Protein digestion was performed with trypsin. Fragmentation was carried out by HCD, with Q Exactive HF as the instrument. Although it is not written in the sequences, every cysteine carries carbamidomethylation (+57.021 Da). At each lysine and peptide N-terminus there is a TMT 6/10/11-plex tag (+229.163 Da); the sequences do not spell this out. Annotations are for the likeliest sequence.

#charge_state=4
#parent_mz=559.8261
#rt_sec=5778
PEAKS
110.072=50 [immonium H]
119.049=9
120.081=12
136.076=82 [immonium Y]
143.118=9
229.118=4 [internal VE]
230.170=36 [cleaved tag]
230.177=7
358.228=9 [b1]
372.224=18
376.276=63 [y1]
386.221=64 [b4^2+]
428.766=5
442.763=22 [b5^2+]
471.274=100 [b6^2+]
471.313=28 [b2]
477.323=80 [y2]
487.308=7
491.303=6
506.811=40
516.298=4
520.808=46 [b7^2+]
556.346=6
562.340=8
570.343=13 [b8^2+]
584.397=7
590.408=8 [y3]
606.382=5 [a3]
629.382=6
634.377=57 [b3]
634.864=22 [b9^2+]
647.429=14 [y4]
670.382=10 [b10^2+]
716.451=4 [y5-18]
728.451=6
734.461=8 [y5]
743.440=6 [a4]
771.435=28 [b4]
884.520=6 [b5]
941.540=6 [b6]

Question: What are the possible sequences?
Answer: QLYHLGVVEAYSGLTK 99%

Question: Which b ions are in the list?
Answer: b1, b2, b3, b4, b5, b6, b7, b8, b9 and b10.

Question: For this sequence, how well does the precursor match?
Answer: The calculated value is m/z 559.8240, and the resulting error is +3.7 ppm.